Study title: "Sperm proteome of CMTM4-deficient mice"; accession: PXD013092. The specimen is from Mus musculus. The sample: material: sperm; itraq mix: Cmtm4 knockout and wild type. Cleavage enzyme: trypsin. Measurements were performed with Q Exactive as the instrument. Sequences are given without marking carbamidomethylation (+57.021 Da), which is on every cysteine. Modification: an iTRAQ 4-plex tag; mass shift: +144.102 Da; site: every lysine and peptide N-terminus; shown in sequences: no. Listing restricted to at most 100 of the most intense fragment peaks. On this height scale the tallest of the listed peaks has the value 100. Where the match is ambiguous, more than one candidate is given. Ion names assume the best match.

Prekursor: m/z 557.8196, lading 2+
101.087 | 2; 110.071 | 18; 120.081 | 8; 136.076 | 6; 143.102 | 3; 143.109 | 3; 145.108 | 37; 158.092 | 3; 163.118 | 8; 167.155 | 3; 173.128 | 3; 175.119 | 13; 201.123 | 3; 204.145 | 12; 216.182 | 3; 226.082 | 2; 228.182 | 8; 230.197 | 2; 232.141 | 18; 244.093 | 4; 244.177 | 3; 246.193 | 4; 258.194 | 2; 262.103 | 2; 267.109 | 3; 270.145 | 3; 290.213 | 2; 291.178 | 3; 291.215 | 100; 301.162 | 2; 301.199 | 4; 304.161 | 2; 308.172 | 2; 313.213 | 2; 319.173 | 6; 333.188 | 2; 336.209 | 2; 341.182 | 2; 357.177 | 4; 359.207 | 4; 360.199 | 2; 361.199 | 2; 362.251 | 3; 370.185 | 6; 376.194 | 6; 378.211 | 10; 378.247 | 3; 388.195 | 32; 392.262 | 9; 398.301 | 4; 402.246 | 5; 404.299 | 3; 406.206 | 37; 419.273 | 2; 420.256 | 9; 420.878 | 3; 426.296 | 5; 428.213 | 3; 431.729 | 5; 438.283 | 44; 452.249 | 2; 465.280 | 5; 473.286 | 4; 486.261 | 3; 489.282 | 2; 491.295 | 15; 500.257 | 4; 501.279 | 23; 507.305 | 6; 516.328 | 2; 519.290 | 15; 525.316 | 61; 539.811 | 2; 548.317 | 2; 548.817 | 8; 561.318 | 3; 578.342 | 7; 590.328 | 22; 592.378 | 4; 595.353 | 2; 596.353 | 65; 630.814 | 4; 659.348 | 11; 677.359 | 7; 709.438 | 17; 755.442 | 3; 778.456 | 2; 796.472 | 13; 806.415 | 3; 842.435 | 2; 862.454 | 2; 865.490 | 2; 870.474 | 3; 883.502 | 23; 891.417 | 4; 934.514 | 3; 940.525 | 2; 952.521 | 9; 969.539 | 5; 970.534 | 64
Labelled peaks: 291.215 = y1 | 596.353 = y4 | 525.316 = y3 | 438.283 = y2 | 406.206 = b3 | 145.108 = cleaved tag | 388.195 = b3-H2O | 883.502 = y7 | 501.279 = b4-H2O | 590.328 = b5 | 232.141 = b1 | 709.438 = y5 | 519.290 = b4 | 491.295 = a4 | 796.472 = y6 | 204.145 = a1 | 659.348 = b6-H2O | 378.211 = a3 | 548.817 = precursor-H2O²⁺ | 120.081 = F immonium | 677.359 = b6 | 578.342 = y4-H2O | 319.173 = b2 | 507.305 = y3-H2O | 806.415 = b7-H2O | 201.123 = internal-SI | 173.128 = internal-SI-CO | 291.178 = a2 | 865.490 = y7-H2O | 778.456 = y6-H2O | 301.162 = b2-H2O
Proposed peptide: SSSIASFK
Estimated probability: 99%
Theoretical neutral mass: 1113.6274 Da; Mass error: -2.4 ppm; Bond coverage: 7 of 7; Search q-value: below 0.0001; Protein match: Plastin-2 (Lcp1, Q61233); Measured neutral mass: 1113.625 Da; Order not shown by the fragments: none